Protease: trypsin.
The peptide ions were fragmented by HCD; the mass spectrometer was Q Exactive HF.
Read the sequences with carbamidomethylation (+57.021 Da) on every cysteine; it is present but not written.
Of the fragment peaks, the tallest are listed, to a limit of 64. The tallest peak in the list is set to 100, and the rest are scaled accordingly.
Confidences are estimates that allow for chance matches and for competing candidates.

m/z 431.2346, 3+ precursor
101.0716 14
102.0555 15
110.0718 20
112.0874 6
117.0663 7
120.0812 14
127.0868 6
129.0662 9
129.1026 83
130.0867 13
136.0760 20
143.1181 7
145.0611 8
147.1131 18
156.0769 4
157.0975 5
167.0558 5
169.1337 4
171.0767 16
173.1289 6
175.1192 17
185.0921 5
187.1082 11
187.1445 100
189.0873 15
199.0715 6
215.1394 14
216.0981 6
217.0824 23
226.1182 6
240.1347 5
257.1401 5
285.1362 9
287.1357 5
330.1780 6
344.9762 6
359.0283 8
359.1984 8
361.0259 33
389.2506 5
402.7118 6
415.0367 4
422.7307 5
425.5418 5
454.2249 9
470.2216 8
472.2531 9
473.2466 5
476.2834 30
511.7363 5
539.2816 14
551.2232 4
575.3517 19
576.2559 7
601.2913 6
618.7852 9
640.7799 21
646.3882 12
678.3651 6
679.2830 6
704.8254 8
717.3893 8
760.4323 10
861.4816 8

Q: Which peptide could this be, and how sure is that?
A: TLTDTNAVSNKK (confident)

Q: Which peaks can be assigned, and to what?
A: 129.1026 y1-18 | 130.0867 y1-17 | 147.1131 y1 | 187.1445 a2 | 215.1394 b2 | 287.1357 int. TNA | 330.1780 int. SNK | 389.2506 y3 | 422.7307 y8-17^2 | 476.2834 y4 | 539.2816 y10^2 | 575.3517 y5 | 646.3882 y6 | 760.4323 y7 | 861.4816 y8

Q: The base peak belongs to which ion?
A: Assignment for m/z 187.1445: a2, i.e. the first 2 residues (TL), charge 1+, minus CO.